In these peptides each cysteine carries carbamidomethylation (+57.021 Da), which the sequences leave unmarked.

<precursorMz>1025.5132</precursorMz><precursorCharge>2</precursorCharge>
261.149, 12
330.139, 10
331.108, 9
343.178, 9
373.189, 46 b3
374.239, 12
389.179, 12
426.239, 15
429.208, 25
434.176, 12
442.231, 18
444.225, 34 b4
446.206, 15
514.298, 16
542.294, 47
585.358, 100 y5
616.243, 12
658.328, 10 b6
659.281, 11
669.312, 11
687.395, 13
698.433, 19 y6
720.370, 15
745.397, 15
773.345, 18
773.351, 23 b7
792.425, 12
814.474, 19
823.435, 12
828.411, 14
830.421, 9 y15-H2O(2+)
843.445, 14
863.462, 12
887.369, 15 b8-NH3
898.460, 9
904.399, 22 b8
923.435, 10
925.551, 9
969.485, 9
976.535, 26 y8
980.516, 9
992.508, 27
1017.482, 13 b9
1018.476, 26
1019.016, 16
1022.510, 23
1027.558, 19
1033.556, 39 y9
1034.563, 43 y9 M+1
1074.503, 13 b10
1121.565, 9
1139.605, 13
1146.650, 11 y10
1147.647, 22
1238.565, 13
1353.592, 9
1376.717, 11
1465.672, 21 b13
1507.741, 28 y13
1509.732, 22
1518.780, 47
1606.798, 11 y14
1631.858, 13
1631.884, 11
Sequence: MIQAVDDMLGYDIPDLLK, probability 99%
PTMs: none
Chemical formula: C91H148N20O29S2
Mass error: -2.1 ppm
Intensity explained: 40%
Bonds covered: 10 of 17
Neutral mass: 2049.012 Da

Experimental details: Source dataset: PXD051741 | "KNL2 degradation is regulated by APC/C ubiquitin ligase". The sample originates from Arabidopsis thaliana. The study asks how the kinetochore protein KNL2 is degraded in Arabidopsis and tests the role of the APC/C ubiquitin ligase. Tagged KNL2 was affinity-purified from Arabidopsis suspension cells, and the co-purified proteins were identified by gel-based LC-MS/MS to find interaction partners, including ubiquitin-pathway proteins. Recorded for this sample: extract: IgG bead affinity purification, in-gel tryptic digest. Enzyme used for proteolysis: trypsin. Source instrument: maXis.